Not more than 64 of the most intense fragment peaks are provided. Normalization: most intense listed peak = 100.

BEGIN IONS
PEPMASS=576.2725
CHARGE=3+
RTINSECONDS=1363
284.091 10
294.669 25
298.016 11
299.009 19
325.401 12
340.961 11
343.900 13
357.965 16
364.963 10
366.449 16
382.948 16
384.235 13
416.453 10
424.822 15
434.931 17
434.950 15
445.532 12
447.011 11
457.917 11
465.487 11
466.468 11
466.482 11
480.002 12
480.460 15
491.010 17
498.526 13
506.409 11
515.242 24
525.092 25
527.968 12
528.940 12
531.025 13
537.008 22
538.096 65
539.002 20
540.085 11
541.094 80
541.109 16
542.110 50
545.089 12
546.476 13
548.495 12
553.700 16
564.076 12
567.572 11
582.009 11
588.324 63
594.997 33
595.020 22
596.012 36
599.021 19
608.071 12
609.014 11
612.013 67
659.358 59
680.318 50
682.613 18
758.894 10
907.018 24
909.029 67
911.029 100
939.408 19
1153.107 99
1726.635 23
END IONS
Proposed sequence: RVQFGAEGDSPSDFSK
Confidence in the match: 0.90
PTMs: none
Formula: C74H111N21O27
Matched intensity: 16%
Species: Caulobacter vibrioides
Measured neutral mass: 1725.796 Da
Stretches of unproven order: R1-Q3, F4-G5, G8-S10, P11-K16
Marked peaks:
588.324	b5
659.358	b6
680.318	y6
294.669	b5++
515.242	b10-H2O++
939.408	y9
384.235	b3

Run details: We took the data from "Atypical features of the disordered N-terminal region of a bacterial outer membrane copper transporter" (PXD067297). The origin of the sample is Caulobacter vibrioides NA1000. Digested with trypsin. MS used: timsTOF Pro.